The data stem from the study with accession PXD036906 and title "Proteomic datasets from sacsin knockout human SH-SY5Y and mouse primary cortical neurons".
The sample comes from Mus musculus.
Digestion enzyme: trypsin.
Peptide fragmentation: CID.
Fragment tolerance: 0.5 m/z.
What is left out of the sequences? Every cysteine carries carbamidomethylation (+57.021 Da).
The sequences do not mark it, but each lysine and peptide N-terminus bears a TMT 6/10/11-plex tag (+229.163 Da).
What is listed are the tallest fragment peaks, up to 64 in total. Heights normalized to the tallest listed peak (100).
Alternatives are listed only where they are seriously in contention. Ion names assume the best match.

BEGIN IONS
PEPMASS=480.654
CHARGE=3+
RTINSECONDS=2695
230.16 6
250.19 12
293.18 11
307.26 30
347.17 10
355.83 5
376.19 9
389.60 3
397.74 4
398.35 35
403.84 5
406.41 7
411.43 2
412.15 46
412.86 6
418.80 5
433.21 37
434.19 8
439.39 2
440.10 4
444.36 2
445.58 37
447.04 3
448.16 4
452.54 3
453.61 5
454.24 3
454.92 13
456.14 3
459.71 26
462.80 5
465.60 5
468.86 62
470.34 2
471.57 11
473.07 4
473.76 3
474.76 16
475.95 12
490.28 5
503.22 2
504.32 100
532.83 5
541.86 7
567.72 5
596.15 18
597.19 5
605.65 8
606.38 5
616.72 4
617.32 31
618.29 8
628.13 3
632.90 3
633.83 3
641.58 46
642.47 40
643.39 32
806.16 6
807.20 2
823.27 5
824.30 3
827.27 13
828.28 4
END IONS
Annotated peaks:
376.19 y1 +K
433.21 y2 +G
617.32 y4 +IA
471.57 y7 2+ +NPL
250.19 b2 2+ +LR
307.26 b3 2+ +N
412.15 b5 2+ +PL
468.86 b6 2+ +I
532.83 b8 2+ +AG
459.71 b6-H2O 2+
347.17 b4-NH3 2+ or b4-H2O 2+
504.32 y3 or b7 2+
474.76 parent-H2O 3+
434.19 y2 13C
618.29 y4 13C
Interpretation: LRNPLIAGK
Estimated confidence: 0.99
Modifications: only the fixed ones
Matched intensity: 50%
Cleavages seen: 6 of 8
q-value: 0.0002
Source protein: Small nuclear ribonucleoprotein Sm D2 (Snrpd2, P62317)
Protein's organism: Mus musculus